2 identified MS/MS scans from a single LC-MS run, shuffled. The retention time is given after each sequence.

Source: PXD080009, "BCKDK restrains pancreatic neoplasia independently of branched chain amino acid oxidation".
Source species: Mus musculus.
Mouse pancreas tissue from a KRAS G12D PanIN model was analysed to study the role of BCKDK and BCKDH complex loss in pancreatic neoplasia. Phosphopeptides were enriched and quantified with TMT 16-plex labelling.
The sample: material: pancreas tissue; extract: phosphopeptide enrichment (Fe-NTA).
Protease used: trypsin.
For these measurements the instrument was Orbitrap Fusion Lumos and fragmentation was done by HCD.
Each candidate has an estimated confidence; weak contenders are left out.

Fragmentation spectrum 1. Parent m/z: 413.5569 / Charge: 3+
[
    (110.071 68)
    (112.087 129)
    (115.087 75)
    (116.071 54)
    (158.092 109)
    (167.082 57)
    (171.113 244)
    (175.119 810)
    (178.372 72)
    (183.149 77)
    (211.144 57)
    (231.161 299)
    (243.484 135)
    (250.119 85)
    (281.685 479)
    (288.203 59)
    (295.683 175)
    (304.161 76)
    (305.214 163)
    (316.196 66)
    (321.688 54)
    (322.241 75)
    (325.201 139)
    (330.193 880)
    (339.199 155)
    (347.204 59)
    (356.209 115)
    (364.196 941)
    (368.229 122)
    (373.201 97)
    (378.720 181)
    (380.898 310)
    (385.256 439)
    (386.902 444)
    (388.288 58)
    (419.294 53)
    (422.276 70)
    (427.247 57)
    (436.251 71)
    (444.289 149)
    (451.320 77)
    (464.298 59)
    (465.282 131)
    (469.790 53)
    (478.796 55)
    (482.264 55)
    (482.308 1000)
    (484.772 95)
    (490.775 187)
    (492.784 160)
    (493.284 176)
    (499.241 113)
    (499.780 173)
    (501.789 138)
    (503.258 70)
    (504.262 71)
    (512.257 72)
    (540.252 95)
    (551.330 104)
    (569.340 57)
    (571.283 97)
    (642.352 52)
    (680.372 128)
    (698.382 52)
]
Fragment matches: y4 482.308 | b3-H3PO4 2+ 330.193 | y1 175.119 | y3 385.256 | prec-H3PO4 3+ 380.898 | b1 2+ 231.161 | b4-H3PO4 2+ 378.720 | b2 2+ 295.683 | whole tag 305.214 | y4-NH3 465.282 | imm R-NH3 112.087 | y6-H3PO4 680.372 | y3-NH3 368.229 | y1-NH3 158.092 | y5-H3PO4 551.330 | int. PI-CO 183.149 | y4-H2O 464.298 | y2 288.203 | int. PI 211.144 | b5-H3PO4 2+ 427.247
Suggested sequence: [+304.2071]-RES[+79.9663]PPIR - very strong, 99%
Retention time: 39.4 min

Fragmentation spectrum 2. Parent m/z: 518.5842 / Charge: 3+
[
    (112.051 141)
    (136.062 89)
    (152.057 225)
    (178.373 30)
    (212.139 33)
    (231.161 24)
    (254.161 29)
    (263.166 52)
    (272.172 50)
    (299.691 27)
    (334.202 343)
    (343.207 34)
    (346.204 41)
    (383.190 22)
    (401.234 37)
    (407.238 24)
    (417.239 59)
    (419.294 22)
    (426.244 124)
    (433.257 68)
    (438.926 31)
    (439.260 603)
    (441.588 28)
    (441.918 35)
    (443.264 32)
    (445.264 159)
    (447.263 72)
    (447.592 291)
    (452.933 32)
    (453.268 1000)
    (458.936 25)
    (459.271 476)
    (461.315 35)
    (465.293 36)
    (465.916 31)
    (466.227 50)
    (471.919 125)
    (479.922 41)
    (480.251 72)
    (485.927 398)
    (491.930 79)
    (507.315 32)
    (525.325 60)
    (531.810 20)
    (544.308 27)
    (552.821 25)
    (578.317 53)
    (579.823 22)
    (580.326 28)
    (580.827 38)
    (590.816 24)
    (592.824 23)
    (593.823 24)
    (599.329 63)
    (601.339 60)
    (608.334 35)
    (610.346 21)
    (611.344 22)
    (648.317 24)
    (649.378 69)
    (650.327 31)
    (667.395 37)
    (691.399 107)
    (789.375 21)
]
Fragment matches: prec-H3PO4 3+ 485.927 | b3-H3PO4 2+ 334.202 | y6-H3PO4 691.399 | y4 525.325 | y4 2+ 263.166 | y2 272.172 | b5-H3PO4 2+ 466.227 | y6-H3PO4 2+ 346.204 | b3-H3PO4 667.395 | b1 461.315 | y4-H2O 507.315 | y2-H2O 254.161 | b2 2+ 299.691 | b1 2+ 231.161 | b3 2+ 383.190 | y6 789.375
Suggested sequence: [+304.2071]-RHS[+79.9663]PS[+79.9663]PRPR - very strong, 99%
Retention time: 21.6 min